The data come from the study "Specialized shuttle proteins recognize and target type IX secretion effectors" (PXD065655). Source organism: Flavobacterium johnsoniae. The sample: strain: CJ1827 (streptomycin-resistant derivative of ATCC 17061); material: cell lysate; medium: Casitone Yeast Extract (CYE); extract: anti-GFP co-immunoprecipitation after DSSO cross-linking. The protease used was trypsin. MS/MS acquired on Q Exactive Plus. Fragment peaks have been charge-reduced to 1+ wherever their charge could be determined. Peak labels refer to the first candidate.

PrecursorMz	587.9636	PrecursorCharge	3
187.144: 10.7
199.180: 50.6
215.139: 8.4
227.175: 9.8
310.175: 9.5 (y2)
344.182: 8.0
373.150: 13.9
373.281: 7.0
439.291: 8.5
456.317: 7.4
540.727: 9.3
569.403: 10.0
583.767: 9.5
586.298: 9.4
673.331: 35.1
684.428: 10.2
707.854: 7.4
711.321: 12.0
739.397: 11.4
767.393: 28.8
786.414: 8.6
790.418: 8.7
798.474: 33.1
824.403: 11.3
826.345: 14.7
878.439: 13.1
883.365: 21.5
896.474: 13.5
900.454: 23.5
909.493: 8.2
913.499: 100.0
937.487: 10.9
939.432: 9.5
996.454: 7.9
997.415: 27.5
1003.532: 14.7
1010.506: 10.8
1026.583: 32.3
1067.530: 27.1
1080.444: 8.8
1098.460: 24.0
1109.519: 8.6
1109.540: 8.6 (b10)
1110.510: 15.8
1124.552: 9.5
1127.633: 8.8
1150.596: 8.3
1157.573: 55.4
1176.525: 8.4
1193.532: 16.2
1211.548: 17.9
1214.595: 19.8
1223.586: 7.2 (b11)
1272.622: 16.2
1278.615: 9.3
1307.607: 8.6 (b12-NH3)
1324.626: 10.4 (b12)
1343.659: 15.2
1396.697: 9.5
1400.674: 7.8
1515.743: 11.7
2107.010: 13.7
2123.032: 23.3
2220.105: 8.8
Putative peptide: VIIPNTENNNNTQYK - good
Calculated mass: 1760.8693 Da
Matched intensity: 4%
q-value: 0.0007
Source protein: Transporter (BKM63_00750, A0A1J7BYR7)
Protein's organism: Flavobacterium johnsoniae
Observed mass: 1760.869 Da
Order taken from the database: V1-N10, Y14-K15